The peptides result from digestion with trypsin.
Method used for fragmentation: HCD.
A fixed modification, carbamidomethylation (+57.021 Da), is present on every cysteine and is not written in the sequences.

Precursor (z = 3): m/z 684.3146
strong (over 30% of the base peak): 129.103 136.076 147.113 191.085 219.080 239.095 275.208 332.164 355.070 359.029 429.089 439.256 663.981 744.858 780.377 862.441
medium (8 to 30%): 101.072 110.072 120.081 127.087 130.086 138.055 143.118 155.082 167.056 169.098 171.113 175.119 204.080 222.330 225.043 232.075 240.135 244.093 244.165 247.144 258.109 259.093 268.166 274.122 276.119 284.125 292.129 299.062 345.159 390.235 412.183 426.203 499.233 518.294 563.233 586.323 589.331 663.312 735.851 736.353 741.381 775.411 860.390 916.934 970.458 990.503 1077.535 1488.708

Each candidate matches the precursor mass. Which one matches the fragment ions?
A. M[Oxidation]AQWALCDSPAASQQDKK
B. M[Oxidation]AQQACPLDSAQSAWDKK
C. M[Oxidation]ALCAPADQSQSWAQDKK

Candidate C, M[Oxidation]ALCAPADQSQSWAQDKK. Counting the matched b and y ions gives 6 for A, 6 for B and 17 for C.

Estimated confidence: very high, 99%
Marked peaks: y1 147.113, y2 275.208, y3 390.235, y4 518.294, y5 589.331, y6 775.411, y7 862.441, y8 990.503, y9 1077.535, y13 1488.708, y13²⁺ 744.858, y14²⁺ 780.377, y15²⁺ 860.390, y16²⁺ 916.934, b2 219.080, b3 332.164, b5 563.233, y1-H2O 129.103, y1-NH3 130.086, y13-H2O²⁺ 735.851, b2-CH4SO 155.082, b3-CH4SO 268.166, b5-CH4SO 499.233, a2 191.085, int APA 240.135, int PAD 284.125, int ALC 345.159, int PADQ 412.183, imm Q 101.072, y13-H2O²⁺ M+1 736.353